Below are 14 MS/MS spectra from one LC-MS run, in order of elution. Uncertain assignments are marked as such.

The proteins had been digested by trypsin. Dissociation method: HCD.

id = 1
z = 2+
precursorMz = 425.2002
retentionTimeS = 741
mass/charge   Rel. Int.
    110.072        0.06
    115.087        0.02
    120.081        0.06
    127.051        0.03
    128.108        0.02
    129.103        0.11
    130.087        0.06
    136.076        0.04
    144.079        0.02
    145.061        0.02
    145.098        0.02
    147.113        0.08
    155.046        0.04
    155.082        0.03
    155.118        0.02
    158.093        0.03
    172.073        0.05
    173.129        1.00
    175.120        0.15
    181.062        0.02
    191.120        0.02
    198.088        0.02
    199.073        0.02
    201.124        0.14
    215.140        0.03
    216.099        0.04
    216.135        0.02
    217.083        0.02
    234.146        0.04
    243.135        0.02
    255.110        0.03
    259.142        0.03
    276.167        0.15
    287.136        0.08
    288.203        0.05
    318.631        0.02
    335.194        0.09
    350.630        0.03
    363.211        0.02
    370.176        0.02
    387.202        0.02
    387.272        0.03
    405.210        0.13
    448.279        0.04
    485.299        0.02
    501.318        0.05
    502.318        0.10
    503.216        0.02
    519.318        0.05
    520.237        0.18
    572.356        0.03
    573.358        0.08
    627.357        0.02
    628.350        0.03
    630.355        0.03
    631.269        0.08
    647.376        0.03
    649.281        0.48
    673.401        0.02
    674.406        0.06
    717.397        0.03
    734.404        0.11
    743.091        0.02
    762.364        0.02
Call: SLEDETR
P(correct): 98%
Mods: none | Formula: C33H56N10O16 | Monoisotopic mass: 848.3876 Da | Mass error: -2.0 ppm | Order not shown by the fragments: none
Ion assignments: 158.093 = y1-NH3, 173.129 = a2, 175.120 = y1, 201.124 = b2, 215.140 = int LE-CO, 243.135 = int LE, 259.142 = y2-NH3, 276.167 = y2, 387.202 = y3-H2O, 405.210 = y3, 503.216 = y4-NH3, 520.237 = y4, 631.269 = y5-H2O, 649.281 = y5, 762.364 = y6

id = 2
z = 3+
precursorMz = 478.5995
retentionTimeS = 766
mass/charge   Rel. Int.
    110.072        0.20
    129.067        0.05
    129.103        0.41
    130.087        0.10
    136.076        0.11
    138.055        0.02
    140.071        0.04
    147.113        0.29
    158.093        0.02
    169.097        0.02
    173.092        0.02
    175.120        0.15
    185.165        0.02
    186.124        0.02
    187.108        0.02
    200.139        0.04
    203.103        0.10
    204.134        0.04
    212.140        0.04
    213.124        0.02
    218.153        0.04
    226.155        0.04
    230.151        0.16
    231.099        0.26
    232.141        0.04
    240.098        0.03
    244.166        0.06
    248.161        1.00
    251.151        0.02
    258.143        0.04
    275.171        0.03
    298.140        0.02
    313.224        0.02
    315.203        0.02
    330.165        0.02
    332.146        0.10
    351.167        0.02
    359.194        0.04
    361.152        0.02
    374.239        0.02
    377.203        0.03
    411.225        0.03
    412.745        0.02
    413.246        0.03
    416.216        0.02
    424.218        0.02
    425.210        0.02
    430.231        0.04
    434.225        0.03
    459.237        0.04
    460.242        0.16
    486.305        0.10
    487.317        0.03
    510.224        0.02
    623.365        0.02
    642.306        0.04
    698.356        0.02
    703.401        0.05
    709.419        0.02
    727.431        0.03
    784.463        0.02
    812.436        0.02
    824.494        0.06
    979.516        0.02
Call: KPTQGGEIHPLTR
P(correct): 75%
Ion assignments: 110.072 = imm. H, 158.093 = y1-NH3, 175.120 = y1, 186.124 = y3-H2O 2+, 226.155 = b2, 486.305 = y4, 623.365 = y5, 698.356 = b7

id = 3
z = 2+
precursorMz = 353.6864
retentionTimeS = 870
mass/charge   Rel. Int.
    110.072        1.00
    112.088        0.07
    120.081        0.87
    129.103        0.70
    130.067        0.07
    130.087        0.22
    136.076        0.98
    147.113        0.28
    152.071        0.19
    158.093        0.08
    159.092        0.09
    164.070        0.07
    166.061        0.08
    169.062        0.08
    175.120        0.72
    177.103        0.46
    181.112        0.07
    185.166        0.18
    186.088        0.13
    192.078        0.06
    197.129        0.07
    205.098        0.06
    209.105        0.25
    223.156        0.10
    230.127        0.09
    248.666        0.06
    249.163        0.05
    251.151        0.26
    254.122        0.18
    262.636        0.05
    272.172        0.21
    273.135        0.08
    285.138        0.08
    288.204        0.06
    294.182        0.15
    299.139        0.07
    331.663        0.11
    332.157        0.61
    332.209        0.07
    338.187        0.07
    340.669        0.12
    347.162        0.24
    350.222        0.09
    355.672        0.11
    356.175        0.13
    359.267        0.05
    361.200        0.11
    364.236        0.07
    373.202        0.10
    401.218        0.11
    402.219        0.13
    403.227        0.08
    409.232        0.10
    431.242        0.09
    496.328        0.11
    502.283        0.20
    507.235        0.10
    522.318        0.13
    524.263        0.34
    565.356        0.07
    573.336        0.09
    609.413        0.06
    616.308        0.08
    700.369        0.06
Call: no peptide assigned

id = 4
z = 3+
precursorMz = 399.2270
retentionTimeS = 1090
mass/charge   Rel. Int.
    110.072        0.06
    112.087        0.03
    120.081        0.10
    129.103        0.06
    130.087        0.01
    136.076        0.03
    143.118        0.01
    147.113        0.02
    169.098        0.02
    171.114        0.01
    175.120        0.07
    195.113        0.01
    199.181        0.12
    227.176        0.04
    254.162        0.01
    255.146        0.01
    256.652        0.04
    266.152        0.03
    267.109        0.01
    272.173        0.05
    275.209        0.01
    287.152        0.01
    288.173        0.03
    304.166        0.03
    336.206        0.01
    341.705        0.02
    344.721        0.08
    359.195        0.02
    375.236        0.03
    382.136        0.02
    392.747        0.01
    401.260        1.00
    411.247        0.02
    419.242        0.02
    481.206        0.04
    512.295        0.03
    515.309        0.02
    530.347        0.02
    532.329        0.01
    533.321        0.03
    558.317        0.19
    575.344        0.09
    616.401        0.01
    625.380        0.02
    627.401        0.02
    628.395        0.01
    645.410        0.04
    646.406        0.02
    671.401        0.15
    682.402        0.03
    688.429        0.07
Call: HEDVVELVKK
P(correct): 80%
Ion assignments: 110.072 = imm. H, 129.103 = y1-H2O, 130.087 = y1-NH3, 147.113 = y1, 267.109 = b2, 275.209 = y2, 382.136 = b3, 481.206 = b4, 616.401 = y5

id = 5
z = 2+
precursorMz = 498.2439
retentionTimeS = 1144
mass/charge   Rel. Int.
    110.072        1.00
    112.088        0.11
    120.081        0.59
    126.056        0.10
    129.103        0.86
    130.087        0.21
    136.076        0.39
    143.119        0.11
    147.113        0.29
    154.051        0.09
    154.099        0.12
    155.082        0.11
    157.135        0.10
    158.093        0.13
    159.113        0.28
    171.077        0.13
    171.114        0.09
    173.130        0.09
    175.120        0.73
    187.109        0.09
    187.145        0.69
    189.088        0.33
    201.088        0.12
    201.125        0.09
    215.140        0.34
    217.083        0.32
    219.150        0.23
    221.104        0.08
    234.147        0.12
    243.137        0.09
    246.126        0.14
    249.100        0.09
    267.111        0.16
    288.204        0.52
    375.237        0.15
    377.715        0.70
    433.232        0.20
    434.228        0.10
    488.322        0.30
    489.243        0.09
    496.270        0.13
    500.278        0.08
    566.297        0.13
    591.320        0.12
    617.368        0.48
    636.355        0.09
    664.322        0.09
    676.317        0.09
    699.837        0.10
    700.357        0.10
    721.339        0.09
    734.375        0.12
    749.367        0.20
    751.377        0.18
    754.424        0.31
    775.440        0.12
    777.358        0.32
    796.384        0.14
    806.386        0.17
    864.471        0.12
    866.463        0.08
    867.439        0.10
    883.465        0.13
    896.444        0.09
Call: QATEYDLR
P(correct): 70%
Ion assignments: 112.088 = imm. R-NH3, 136.076 = imm. Y, 158.093 = y1-NH3, 175.120 = y1, 288.204 = y2, 489.243 = parent-H2O 2+, 566.297 = y4, 796.384 = y6
Another precursor seems to contribute: IEHELSLR [z=2] - 375.237 = y3, 488.322 = y4, 754.424 = y6, 883.465 = y7

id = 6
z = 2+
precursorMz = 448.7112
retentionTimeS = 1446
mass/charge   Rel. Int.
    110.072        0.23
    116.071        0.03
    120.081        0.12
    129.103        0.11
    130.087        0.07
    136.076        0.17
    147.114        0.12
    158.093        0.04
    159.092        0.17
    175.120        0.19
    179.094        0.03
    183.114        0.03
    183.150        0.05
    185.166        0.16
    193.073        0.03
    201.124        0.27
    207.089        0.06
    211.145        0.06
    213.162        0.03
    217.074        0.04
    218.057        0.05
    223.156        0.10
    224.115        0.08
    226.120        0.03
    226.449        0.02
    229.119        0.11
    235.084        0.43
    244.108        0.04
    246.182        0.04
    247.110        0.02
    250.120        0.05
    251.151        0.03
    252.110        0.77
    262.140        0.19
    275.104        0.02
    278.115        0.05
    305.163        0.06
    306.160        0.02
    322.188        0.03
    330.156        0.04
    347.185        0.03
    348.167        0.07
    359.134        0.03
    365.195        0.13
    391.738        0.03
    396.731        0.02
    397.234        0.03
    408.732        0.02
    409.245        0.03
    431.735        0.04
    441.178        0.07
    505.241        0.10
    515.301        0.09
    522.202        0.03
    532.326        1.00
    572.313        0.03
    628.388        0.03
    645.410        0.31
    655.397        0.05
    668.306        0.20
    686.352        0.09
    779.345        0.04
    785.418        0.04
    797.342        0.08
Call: VEYGWDK
P(correct): 80%
Ion assignments: 129.103 = y1-H2O, 130.087 = y1-NH3, 136.076 = imm. Y, 147.114 = y1, 159.092 = imm. W, 201.124 = a2, 229.119 = b2, 262.140 = y2, 359.134 = int GWD, 505.241 = y4, 522.202 = int YGWD, 668.306 = y5, 779.345 = y6-H2O, 797.342 = y6

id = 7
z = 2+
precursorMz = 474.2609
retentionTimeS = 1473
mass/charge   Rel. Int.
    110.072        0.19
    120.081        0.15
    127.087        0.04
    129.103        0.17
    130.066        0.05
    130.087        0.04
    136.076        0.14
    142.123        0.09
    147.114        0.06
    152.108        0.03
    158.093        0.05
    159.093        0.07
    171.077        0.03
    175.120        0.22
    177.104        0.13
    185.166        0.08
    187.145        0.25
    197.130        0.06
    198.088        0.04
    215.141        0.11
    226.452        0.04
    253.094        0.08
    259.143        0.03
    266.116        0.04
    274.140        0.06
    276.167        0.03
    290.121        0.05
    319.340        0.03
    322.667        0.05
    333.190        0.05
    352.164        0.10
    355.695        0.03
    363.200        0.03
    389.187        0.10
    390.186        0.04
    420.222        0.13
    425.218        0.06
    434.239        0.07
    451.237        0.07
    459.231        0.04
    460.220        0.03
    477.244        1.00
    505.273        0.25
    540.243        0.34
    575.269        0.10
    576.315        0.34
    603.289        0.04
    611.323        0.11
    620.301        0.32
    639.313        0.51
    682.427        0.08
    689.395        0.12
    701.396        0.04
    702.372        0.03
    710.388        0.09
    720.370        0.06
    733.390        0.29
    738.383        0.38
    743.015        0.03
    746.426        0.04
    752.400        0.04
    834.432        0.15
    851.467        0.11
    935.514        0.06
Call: LTLDATTGR
P(correct): 98%
Mods: none | Formula: C39H70N12O15 | Monoisotopic mass: 946.5084 Da | Mass error: -1.2 ppm | Order not shown by the fragments: T7-G8
Ion assignments: 158.093 = y1-NH3, 175.120 = y1, 187.145 = a2, 197.130 = b2-H2O, 215.141 = b2, 274.140 = int ATT, 333.190 = y3, 434.239 = y4, 505.273 = y5, 620.301 = y6, 733.390 = y7, 834.432 = y8

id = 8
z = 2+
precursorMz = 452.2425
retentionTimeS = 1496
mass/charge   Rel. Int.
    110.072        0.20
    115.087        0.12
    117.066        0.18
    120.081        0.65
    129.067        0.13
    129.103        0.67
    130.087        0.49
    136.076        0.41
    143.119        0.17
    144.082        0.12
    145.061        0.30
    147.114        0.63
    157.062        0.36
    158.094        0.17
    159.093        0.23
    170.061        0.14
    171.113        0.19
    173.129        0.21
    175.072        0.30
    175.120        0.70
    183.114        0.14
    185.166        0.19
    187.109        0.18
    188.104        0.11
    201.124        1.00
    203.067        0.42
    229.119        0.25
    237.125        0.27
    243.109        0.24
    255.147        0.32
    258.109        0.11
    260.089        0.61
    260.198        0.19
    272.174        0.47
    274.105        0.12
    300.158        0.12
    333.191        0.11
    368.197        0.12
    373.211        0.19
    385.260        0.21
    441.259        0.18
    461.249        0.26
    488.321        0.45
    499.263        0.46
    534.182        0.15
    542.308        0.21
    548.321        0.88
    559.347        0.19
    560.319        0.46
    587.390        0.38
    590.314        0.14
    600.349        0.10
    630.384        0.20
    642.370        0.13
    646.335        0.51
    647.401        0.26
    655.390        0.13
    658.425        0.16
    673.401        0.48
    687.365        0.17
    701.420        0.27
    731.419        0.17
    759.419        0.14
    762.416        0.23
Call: SDAQELIK
P(correct): 20%
Runners-up: SDAQEIIK (20%)
Leucine and isoleucine cannot be told apart here.
Ion assignments under the best match: 129.103 = y1-H2O, 130.087 = y1-NH3, 147.114 = y1, 175.072 = a2, 203.067 = b2, 260.198 = y2, 274.105 = b3, 630.384 = y5, 701.420 = y6

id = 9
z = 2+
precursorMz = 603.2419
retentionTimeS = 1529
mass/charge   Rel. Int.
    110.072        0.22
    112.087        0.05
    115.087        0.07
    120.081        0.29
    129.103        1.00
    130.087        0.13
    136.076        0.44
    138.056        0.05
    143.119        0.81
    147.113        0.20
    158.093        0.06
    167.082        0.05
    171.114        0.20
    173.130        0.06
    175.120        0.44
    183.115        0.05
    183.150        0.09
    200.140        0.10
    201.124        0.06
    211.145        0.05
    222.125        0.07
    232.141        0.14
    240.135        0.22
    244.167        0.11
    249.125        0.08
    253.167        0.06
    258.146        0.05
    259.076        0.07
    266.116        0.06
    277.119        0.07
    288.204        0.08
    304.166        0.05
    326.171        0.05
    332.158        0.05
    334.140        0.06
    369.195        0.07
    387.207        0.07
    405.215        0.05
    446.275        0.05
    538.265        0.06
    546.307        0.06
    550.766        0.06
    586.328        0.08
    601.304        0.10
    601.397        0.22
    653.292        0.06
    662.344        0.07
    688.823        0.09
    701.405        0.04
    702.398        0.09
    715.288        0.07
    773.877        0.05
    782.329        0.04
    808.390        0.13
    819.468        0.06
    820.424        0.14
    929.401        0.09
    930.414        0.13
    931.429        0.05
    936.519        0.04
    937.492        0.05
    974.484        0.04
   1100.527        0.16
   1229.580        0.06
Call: EM(ox)FEDAYER
P(correct): 90%
Mods: oxidation on M2 | Formula: C51H72N12O20S | Monoisotopic mass: 1204.4707 Da | Mass error: -1.2 ppm | Order not shown by the fragments: E1-M2, A6-Y7
Ion assignments: 112.087 = imm. R-NH3, 120.081 = imm. F, 136.076 = imm. Y, 158.093 = y1-NH3, 175.120 = y1, 259.076 = b2-H2O, 304.166 = y2, 538.265 = y4, 653.292 = y5, 782.329 = y6, 929.401 = y7

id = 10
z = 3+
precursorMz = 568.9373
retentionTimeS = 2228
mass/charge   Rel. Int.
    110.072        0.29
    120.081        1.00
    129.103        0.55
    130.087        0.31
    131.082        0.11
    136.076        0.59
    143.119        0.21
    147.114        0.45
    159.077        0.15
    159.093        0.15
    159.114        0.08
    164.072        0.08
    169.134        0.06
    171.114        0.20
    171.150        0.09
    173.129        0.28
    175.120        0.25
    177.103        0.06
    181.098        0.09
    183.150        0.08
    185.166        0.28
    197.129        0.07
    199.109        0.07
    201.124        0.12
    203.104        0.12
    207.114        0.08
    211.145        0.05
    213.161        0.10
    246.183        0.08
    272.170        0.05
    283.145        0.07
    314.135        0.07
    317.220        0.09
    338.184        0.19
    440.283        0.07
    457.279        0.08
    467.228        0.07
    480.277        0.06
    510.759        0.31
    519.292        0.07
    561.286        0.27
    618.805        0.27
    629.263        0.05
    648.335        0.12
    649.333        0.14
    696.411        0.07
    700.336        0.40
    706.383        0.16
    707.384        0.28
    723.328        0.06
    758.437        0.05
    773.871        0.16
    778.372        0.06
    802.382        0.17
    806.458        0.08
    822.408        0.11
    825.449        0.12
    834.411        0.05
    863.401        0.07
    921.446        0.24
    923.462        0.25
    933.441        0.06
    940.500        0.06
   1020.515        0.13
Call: TGFYDLQAARDEYR
P(correct): 99%
Mods: none | Formula: C75H109N21O25 | Monoisotopic mass: 1703.7903 Da | Mass error: -0.2 ppm | Order not shown by the fragments: L6-D11
Ion assignments: 120.081 = imm. F, 131.082 = a2, 136.076 = imm. Y, 159.077 = b2, 175.120 = y1, 338.184 = y2, 467.228 = y3, 561.286 = y9 2+, 618.805 = y10 2+, 700.336 = y11 2+, 773.871 = y12 2+, 802.382 = y13 2+, 863.401 = y7-NH3

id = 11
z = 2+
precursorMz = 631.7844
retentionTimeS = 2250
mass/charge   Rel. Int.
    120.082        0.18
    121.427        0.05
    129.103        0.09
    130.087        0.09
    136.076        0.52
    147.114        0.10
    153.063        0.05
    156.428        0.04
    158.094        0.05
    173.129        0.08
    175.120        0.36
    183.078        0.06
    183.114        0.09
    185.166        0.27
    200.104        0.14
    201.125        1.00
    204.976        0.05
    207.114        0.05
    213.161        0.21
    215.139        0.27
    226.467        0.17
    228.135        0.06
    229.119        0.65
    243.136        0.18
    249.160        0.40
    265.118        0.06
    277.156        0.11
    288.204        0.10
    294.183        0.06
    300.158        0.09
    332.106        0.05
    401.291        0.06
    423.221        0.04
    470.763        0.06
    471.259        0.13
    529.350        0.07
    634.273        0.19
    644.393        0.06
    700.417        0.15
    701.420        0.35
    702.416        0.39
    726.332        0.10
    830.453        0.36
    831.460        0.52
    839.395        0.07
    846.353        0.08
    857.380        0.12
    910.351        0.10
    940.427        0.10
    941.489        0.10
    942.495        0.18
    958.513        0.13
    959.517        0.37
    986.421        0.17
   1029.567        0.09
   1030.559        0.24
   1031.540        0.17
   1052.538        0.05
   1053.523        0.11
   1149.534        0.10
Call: LYEMTSDEFK
P(correct): 90%
Mods: none | Formula: C56H83N11O20S | Monoisotopic mass: 1261.5537 Da | Mass error: +0.5 ppm | Order not shown by the fragments: L1-Y2, T5-E8
Ion assignments: 120.082 = imm. F, 129.103 = y1-H2O, 130.087 = y1-NH3, 136.076 = imm. Y, 147.114 = y1, 249.160 = a2, 277.156 = b2, 294.183 = y2, 726.332 = y6, 857.380 = y7, 986.421 = y8

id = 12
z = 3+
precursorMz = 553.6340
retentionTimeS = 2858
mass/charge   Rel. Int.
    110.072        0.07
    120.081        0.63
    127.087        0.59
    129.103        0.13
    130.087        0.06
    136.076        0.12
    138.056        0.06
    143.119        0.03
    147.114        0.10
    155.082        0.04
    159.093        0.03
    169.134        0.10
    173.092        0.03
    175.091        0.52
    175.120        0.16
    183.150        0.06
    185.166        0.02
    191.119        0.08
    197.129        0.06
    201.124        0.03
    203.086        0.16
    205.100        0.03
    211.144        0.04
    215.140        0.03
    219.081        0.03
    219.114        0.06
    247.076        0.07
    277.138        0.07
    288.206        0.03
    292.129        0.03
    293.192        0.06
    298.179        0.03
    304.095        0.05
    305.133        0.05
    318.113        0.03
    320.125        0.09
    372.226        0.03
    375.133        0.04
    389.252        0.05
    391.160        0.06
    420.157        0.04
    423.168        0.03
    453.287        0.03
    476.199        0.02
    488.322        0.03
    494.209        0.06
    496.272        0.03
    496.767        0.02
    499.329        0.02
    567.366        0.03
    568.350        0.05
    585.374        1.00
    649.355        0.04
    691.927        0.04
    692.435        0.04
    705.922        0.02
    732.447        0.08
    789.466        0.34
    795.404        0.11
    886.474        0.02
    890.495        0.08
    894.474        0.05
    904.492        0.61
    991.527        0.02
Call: no peptide assigned
Part of the spectrum fits: AMDGFPVTIR [z=2] - 175.120 = y1, 203.086 = b2, 318.113 = b3, 375.133 = b4, 389.252 = y3, 488.322 = y4, 585.374 = y5, 789.466 = y7, 904.492 = y8

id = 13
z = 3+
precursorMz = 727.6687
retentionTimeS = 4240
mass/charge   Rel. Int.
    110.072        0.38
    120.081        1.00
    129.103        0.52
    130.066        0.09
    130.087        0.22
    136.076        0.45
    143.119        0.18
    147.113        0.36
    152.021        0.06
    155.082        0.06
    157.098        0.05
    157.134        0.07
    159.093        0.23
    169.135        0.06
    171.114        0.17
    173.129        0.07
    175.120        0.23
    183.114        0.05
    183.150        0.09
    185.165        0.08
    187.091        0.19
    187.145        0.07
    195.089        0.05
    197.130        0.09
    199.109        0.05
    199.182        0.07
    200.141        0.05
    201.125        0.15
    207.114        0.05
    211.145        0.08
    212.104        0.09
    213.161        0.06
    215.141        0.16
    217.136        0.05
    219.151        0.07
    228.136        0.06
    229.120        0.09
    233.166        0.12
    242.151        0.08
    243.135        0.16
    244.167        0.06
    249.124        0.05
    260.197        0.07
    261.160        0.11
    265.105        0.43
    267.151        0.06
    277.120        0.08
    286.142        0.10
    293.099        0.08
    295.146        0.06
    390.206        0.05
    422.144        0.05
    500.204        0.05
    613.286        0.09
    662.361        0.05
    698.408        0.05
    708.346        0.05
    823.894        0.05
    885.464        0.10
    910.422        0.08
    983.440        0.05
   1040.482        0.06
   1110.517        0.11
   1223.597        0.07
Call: unidentified

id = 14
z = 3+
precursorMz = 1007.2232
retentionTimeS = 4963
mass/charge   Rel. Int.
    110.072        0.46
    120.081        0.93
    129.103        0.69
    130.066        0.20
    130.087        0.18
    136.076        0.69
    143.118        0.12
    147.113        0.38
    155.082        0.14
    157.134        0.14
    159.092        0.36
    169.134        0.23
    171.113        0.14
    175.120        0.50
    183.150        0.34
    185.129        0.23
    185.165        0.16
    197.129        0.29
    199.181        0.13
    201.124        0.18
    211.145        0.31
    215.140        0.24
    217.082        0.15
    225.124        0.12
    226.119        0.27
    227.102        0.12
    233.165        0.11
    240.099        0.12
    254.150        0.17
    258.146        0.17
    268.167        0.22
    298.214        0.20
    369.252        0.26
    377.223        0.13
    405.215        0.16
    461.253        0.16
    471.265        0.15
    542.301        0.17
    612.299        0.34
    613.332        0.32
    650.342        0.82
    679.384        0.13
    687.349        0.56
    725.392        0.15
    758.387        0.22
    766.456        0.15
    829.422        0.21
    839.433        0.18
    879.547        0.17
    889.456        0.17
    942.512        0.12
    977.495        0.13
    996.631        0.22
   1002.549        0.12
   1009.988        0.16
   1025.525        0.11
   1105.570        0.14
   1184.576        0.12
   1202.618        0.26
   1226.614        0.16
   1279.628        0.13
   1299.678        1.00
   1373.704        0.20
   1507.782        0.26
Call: LAIALGGSTIVPVASEQLPPYLAAPEWQK
P(correct): 90%
Mods: none | Formula: C141H223N33O40 | Monoisotopic mass: 3018.6430 Da | Mass error: +1.6 ppm | Order not shown by the fragments: L1-A2, L5-L18, P25-E26, W27-Q28
Ion assignments: 129.103 = y1-H2O, 130.087 = y1-NH3, 136.076 = imm. Y, 147.113 = y1, 157.134 = a2, 159.092 = imm. W, 185.129 = b2, 258.146 = y2-NH3, 268.167 = int PVA, 298.214 = b3, 369.252 = b4, 461.253 = y3, 471.265 = int LPPY, 542.301 = int PPYLA, 612.299 = int PVASEQ, 650.342 = y11 2+, 687.349 = y5, 758.387 = y6, 766.456 = b9-H2O, 829.422 = y7, 942.512 = y8, 1105.570 = y9, 1202.618 = y10, 1299.678 = y11